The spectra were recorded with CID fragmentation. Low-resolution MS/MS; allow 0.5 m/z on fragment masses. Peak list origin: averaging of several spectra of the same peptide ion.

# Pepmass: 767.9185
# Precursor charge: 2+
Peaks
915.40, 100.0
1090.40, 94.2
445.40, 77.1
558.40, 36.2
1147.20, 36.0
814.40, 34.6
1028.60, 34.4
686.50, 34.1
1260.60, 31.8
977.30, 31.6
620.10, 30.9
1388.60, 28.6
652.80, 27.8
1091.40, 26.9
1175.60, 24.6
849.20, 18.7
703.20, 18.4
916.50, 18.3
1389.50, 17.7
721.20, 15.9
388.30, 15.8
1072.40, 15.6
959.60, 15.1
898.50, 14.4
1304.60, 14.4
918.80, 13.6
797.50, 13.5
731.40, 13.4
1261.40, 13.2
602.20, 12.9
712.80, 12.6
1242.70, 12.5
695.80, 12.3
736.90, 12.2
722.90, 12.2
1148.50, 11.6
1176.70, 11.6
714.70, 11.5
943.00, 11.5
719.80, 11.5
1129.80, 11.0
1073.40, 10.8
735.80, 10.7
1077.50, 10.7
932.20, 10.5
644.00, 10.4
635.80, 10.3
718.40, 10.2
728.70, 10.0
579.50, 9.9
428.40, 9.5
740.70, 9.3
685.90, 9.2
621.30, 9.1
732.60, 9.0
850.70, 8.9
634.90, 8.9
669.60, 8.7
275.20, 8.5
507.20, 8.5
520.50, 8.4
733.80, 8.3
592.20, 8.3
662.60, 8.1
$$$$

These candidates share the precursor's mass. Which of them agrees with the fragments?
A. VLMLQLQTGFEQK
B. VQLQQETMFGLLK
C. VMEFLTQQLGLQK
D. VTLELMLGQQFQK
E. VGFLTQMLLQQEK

Choose C, VMEFLTQQLGLQK. Matched ions (b and y): 4 for A, 2 for B, 21 for C, 5 for D and 3 for E.

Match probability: 99%
What each peak is:
915.40	y8
1090.40	b9
445.40	y4
558.40	y5
1147.20	b10
814.40	y7
1028.60	y9
686.50	y6
1260.60	b11
977.30	b8
620.10	b5
1388.60	b12
652.80	y11++
1091.40	b9 13C
1175.60	y10
849.20	b7
703.20	b6-H2O
916.50	y8 13C
1389.50	b12 13C
721.20	b6
388.30	y3
1072.40	b9-H2O
1304.60	y11
1261.40	b11 13C
602.20	b5-H2O
1176.70	y10 13C
718.40	y12++
275.20	y2
507.20	b4
592.20	a5